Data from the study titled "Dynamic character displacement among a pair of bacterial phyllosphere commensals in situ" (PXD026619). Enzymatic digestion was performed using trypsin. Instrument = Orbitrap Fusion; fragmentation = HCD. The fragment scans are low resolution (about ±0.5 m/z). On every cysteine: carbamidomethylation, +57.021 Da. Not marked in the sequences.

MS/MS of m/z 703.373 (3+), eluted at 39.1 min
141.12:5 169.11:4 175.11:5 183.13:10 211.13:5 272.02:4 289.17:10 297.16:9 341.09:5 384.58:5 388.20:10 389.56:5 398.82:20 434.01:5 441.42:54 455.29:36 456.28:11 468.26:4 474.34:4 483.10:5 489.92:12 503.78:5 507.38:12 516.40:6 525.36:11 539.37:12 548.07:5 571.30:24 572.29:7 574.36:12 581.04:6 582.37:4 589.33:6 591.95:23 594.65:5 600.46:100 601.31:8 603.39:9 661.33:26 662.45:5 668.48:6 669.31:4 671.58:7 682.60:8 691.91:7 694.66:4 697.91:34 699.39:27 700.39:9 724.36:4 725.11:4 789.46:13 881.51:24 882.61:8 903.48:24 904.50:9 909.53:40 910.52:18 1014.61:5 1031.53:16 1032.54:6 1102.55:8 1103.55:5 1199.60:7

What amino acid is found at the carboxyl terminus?
R, that is, arginine.

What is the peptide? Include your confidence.
ALRDDKPIPAQNQSWVNR
Probability correct: 0.99

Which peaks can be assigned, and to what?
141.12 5 none
169.11 4 none
175.11 5 y1+
183.13 10 none
211.13 5 none
272.02 4 none
289.17 10 y2+
297.16 9 none
341.09 5 none
384.58 5 none
388.20 10 y3+
389.56 5 none
398.82 20 b7++
434.01 5 none
441.42 54 none
455.29 36 b8++
456.28 11 none
468.26 4 none
474.34 4 none
483.10 5 none
489.92 12 none
503.78 5 b9++
507.38 12 none
516.40 6 y8++
525.36 11 none
539.37 12 b10++
548.07 5 none
571.30 24 b5+
572.29 7 b5+ iso1
574.36 12 y4+
581.04 6 none
582.37 4 none
589.33 6 none
591.95 23 none
594.65 5 none
600.46 100 y10++
601.31 8 none
603.39 9 b11++
661.33 26 y5+
662.45 5 y5+ iso1
668.48 6 none
669.31 4 none
671.58 7 none
682.60 8 none
691.91 7 none
694.66 4 none
697.91 34 none
699.39 27 b6+
700.39 9 b6+ iso1
724.36 4 b13++
725.11 4 none
789.46 13 y6+
881.51 24 a8+
882.61 8 none
903.48 24 y7+
904.50 9 y7+ iso1
909.53 40 b8+
910.52 18 none
1014.61 5 none
1031.53 16 y8+
1032.54 6 y8+ iso1
1102.55 8 y9+
1103.55 5 y9+ iso1
1199.60 7 y10+

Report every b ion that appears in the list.
b5, b6, b7, b8, b9, b10, b11 and b13.